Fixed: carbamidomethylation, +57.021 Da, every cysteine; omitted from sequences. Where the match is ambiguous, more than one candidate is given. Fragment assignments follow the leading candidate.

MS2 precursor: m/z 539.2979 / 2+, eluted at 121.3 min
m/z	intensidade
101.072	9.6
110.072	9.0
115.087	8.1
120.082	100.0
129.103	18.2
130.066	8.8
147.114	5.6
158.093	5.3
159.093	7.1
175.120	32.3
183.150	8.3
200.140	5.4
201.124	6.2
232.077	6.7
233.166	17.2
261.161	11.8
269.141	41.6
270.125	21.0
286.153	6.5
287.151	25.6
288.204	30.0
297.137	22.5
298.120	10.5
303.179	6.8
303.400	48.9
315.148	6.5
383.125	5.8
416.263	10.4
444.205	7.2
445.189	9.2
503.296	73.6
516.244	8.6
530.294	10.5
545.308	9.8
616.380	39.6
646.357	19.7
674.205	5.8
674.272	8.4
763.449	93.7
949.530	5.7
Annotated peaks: a1 (101.072) | imm(F) (120.082) | y1-NH3 (158.093) | imm(W) (159.093) | y1 (175.120) | int(LS) (201.124) | int(FL-CO) (233.166) | int(FL) (261.161) | y2-NH3 (286.153) | a2 (287.151) | b2-H2O (297.137) | b2-NH3 (298.120) | y2 (303.179) | b2 (315.148) | y3 (416.263) | b3-H2O (444.205) | b3-NH3 (445.189) | y4 (503.296) | parent-H2O++ (530.294) | y5 (616.380) | y6 (763.449) | y7 (949.530)
Top hit: QWFLSLQR
Reliability: 99%
Elemental formula: C51H76N14O12
Calculated monoisotopic mass: 1076.5767 Da
Share of listed intensity explained: 66%
Backbone bonds with an ion: 7 of 7
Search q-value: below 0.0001

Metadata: This one is from Drosophila melanogaster. Proteins were cut into peptides with trypsin. Peptide fragmentation: HCD.